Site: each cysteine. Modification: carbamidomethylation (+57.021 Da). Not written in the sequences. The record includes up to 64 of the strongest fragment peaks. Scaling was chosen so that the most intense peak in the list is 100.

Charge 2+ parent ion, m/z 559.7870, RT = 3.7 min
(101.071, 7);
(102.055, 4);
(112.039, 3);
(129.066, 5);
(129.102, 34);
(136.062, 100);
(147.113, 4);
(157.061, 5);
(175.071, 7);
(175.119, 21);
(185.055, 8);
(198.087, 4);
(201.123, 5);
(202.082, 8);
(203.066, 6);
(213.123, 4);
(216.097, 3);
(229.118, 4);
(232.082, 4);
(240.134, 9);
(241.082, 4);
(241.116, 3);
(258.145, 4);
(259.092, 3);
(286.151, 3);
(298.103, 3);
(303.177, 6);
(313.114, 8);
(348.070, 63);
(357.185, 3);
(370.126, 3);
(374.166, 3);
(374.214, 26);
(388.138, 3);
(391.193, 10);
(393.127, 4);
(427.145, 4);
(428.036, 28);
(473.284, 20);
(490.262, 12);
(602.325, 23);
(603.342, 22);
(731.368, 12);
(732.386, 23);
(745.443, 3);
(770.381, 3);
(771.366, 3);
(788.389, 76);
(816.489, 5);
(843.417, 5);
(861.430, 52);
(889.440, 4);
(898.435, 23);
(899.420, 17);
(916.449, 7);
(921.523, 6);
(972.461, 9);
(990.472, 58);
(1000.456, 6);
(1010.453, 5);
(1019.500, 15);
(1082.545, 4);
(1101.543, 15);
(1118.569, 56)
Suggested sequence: KEEELVSER
Confidence in the match: 99%
Close rivals: none
Explained intensity: 32%
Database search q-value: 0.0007
Observed mass: 1117.559 Da
Matched peaks:
(101.071, 7) <none>;
(102.055, 4) <immonium E>;
(112.039, 3) <none>;
(129.066, 5) <none>;
(129.102, 34) <none>;
(136.062, 100) <none>;
(147.113, 4) <none>;
(157.061, 5) <none>;
(175.071, 7) <none>;
(175.119, 21) <y_1>;
(185.055, 8) <none>;
(198.087, 4) <none>;
(201.123, 5) <none>;
(202.082, 8) <none>;
(203.066, 6) <none>;
(213.123, 4) <none>;
(216.097, 3) <none>;
(229.118, 4) <none>;
(232.082, 4) <none>;
(240.134, 9) <b_2-H2O>;
(241.082, 4) <none>;
(241.116, 3) <b_2-NH3>;
(258.145, 4) <b_2>;
(259.092, 3) <none>;
(286.151, 3) <y_2-H2O>;
(298.103, 3) <none>;
(303.177, 6) <none>;
(313.114, 8) <none>;
(348.070, 63) <none>;
(357.185, 3) <none>;
(370.126, 3) <none>;
(374.166, 3) <y_3-NH3>;
(374.214, 26) <none>;
(388.138, 3) <none>;
(391.193, 10) <y_3>;
(393.127, 4) <none>;
(427.145, 4) <none>;
(428.036, 28) <none>;
(473.284, 20) <none>;
(490.262, 12) <y_4>;
(602.325, 23) <none>;
(603.342, 22) <y_5>;
(731.368, 12) <none>;
(732.386, 23) <y_6>;
(745.443, 3) <none>;
(770.381, 3) <none>;
(771.366, 3) <none>;
(788.389, 76) <none>;
(816.489, 5) <none>;
(843.417, 5) <y_7-H2O>;
(861.430, 52) <y_7>;
(889.440, 4) <none>;
(898.435, 23) <none>;
(899.420, 17) <none>;
(916.449, 7) <none>;
(921.523, 6) <none>;
(972.461, 9) <y_8-H2O>;
(990.472, 58) <y_8>;
(1000.456, 6) <none>;
(1010.453, 5) <none>;
(1019.500, 15) <none>;
(1082.545, 4) <none>;
(1101.543, 15) <none>;
(1118.569, 56) <p>

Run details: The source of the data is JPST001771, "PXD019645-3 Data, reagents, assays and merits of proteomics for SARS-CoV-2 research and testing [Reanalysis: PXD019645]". Sample details: material: cells. The peptides result from digestion with trypsin. Instrument = Orbitrap Fusion Lumos.